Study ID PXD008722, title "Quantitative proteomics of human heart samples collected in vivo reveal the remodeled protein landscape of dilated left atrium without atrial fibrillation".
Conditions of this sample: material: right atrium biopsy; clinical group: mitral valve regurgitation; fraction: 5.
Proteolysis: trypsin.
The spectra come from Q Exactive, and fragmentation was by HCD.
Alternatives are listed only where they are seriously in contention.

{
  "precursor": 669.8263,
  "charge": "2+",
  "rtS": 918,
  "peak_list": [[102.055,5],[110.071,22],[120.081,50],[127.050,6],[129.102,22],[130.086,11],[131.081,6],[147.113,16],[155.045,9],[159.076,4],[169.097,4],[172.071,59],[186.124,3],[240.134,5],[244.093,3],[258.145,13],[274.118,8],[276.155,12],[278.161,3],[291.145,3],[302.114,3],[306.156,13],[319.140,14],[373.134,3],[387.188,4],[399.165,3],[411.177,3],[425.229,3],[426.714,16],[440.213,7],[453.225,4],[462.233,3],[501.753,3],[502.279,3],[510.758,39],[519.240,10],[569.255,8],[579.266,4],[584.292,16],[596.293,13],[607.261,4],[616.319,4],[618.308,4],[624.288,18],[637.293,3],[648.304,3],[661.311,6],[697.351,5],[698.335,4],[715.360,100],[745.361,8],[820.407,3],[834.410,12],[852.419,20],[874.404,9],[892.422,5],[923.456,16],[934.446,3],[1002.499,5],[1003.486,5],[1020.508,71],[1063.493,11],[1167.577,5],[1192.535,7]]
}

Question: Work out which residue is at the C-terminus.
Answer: Lysine (K)

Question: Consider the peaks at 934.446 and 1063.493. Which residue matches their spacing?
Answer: The spacing comes out at 129.047. That corresponds to glutamate (E), residue mass 129.043.

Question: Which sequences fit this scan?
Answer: GNFPAHPVNEEK
P(correct): 0.99

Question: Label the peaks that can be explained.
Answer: 147.113: y1 +K, 276.155: y2 +E, 519.240: y4 +NE, 618.308: y5 +V, 715.360: y6 +P, 852.419: y7 +H, 426.714: y7(2+), 923.456: y8 +A, 462.233: y8(2+), 1020.508: y9 +P, 510.758: y9(2+), 1167.577: y10 +F, 584.292: y10(2+), 172.071: b2 +GN, 319.140: b3 +F, 624.288: b6 +PAH, 820.407: b8 +PV, 934.446: b9 +N, 1063.493: b10 +E, 1192.535: b11 +E, 129.102: y1-H2O, 130.086: y1-NH3, 258.145: y2-H2O, 387.188: y3-H2O, 697.351: y6-H2O, 698.335: y6-NH3, 834.410: y7-H2O, 453.225: y8-H2O(2+), 1002.499: y9-H2O, 1003.486: y9-NH3, 501.753: y9-H2O(2+), 155.045: b2-NH3, 302.114: b3-NH3, 399.165: b4-NH3, 607.261: b6-NH3, 291.145: a3, 596.293: a6, 661.311: precursor-NH3(2+), 169.097: PA internal, 244.093: NE internal, 306.156: PAH internal, 373.134: NEE internal, 440.213: PVNE internal, 502.279: PAHPV internal, 569.255: PVNEE internal, 616.319: PAHPVN internal, 102.055: immonium E, 110.071: immonium H, 120.081: immonium F

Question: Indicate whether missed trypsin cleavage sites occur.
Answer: Missed cleavages: none.

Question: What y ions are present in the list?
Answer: y1, y2, y4, y5, y6, y7, y8, y9 and y10.